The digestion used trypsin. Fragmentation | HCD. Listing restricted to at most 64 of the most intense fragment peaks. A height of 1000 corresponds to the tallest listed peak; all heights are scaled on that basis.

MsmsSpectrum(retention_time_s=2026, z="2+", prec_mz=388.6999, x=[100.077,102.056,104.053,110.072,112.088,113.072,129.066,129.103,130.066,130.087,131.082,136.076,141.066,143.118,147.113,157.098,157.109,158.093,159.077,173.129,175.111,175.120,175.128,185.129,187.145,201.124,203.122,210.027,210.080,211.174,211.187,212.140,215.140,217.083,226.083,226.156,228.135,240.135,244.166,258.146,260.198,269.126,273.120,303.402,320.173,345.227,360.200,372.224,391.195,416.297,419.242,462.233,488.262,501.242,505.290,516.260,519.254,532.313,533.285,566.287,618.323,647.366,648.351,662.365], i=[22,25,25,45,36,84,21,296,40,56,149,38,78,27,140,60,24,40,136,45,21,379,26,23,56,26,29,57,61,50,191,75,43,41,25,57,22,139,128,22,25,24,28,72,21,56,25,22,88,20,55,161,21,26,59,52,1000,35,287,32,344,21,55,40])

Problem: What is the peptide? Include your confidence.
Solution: GTVGATDR
How sure: high, 99%

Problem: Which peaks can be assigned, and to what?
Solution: y1 at 175.120; y3 at 391.195; y4 at 462.233; y5 at 519.254; y6 at 618.323; b2 at 159.077; b3 at 258.146; y1-H2O at 157.109; y1-NH3 at 158.093; y2-NH3 at 273.120; y5-H2O at 501.242; b2-H2O at 141.066; b3-H2O at 240.135; a2 at 131.082; GA internal at 129.066; VG-CO internal at 129.103; VG internal at 157.098; TV-CO internal at 173.129; TV internal at 201.124; TD internal at 217.083; VGA internal at 228.135; imm(R-NH3) at 112.088

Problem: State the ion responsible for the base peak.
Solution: m/z 519.254 is y5: the last 5 residues (GATDR), charge 1+.